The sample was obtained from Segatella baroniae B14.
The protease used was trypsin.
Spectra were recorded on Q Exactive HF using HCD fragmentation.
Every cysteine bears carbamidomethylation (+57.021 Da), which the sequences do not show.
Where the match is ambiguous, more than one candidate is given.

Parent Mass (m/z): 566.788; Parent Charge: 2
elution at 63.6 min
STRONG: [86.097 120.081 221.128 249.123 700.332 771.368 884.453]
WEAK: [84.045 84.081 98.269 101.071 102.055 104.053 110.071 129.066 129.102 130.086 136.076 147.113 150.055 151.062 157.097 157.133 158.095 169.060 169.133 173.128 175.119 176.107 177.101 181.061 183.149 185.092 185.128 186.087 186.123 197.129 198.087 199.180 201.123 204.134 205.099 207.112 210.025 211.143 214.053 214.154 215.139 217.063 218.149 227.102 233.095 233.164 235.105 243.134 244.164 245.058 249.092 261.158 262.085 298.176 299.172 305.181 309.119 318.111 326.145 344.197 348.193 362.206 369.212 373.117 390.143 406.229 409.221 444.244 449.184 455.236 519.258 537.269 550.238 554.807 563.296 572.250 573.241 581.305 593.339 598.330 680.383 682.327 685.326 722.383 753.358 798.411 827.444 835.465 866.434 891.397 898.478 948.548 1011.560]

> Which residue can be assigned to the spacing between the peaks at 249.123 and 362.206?
Spacing 113.083 -> leucine or isoleucine (L/I), residue mass 113.084.

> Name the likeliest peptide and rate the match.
{"TFLAYMTTGK": "confident"}

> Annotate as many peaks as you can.
Imm-K-17 at 84.081, Imm-L/I at 86.097, Imm-M at 104.053, Imm-F at 120.081, y1-18 at 129.102, y1-17 at 130.086, Imm-Y at 136.076, y1 at 147.113, internal-LA-28 at 157.133, internal-LA at 185.128, y2-18 at 186.123, y2 at 204.134, internal-MT-28 at 205.099, internal-AY-28 at 207.112, a2 at 221.128, internal-MT at 233.095, internal-FL-28 at 233.164, internal-AY at 235.105, b2 at 249.123, internal-FL at 261.158, y3 at 305.181, b3-18 at 344.197, internal-LAY at 348.193, b3 at 362.206, y4 at 406.229, y5-18 at 519.258, y5 at 537.269, y6-18 at 682.327, y6 at 700.332, y7-18 at 753.358, y7 at 771.368, y8-18 at 866.434, y8 at 884.453

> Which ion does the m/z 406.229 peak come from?
The m/z 406.229 peak is y4, meaning the last 4 residues (TTGK), charge 1+.

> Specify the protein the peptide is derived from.
Putative outer membrane receptor (PBR_0299, D8E075), residues 650 to 659.